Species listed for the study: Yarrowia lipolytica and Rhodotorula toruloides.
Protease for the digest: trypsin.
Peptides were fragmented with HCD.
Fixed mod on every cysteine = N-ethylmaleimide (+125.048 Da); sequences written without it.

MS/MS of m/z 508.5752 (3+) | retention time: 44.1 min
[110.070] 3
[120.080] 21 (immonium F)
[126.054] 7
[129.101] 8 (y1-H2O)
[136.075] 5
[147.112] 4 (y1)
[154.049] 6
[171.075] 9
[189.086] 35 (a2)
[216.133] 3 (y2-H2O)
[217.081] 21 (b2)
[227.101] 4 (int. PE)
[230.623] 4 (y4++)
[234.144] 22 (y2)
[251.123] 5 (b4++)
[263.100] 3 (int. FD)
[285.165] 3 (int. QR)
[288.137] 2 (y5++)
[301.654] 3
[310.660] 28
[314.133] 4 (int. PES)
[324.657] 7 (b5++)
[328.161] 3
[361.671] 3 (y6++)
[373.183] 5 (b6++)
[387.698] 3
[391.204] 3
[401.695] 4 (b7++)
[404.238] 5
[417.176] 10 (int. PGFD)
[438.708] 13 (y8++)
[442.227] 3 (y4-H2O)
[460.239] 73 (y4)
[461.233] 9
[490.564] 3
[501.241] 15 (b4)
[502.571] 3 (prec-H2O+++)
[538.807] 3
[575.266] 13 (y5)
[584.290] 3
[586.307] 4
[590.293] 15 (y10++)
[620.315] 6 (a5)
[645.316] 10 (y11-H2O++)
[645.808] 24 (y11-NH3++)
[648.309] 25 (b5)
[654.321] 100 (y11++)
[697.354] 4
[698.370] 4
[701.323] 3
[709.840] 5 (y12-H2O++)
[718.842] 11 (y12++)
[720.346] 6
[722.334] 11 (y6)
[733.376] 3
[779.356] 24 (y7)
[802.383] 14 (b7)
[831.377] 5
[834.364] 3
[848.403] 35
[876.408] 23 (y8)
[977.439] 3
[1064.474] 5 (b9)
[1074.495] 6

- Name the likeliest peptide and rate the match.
  SEQRFPGFDPESK [99%]

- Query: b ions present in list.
  b2, b4, b5, b6, b7 and b9.

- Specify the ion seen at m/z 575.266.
  What appears at m/z 575.266 is y5, namely the last 5 residues (DPESK), charge 1+.